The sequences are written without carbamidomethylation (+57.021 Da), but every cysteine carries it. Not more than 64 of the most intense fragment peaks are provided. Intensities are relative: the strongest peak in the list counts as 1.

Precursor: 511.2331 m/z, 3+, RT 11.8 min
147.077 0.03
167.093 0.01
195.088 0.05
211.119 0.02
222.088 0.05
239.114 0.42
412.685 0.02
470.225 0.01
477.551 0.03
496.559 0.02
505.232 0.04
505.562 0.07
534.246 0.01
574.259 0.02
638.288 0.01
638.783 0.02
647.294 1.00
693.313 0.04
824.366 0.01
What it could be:
#1 THPEDKPYECKQ, 90%
Modifications: only the fixed ones; Chemical formula: C65H98N18O23S; Calculated mass: 1530.6773 Da; Matched intensity: 92%; Neutral mass: 1530.677 Da; Residues the ladder does not order: P3-E4, D5-K6, P7-K11
Assignments:
| m/z | ion |
|---|---|
| 647.294 | y10²⁺ |
| 239.114 | b2 |
| 505.562 | p-NH3³⁺ |
| 693.313 | b11²⁺ |
| 505.232 | p-H2O³⁺ |
| 147.077 | y1 |
| 477.551 | y11³⁺ |
| 638.783 | y10-NH3²⁺ |
| 412.685 | y6²⁺ |
| 211.119 | a2 |
| 470.225 | int. PEDK |
| 534.246 | y8²⁺ |
| 638.288 | y10-H2O²⁺ |
| 824.366 | y6 |

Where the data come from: Sample details: run type: standard. Fragmentation | HCD. The sample consists of synthetic peptides.